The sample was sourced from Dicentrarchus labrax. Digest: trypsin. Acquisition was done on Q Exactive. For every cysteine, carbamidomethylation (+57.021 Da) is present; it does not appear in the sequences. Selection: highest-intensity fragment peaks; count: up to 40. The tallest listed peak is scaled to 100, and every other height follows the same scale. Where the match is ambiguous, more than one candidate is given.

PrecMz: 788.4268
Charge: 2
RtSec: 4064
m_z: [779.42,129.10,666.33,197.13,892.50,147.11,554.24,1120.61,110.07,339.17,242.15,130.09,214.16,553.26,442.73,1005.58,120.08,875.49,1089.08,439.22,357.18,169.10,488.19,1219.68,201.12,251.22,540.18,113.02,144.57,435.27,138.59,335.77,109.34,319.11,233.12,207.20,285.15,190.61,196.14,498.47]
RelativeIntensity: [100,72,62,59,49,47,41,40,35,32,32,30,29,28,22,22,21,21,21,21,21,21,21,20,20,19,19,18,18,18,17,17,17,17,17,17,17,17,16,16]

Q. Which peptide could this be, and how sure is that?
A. QLDVDILISGHTHK
P(correct): 99%
Runners-up: none in contention

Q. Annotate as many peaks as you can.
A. y7 (779.42) | y1-H2O (129.10) | y6 (666.33) | y8 (892.50) | y1 (147.11) | b5-NH3 (554.24) | y10 (1120.61) | immonium H (110.07) | b3-H2O (339.17) | b2 (242.15) | y1-NH3 (130.09) | a2 (214.16) | b5-H2O (553.26) | y9 (1005.58) | b4-NH3 (439.22) | b3 (357.18) | y11 (1219.68) | internal IS (201.12)

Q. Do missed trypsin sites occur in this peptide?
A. No missed cleavages.

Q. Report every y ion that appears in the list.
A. y1, y6, y7, y8, y9, y10 and y11.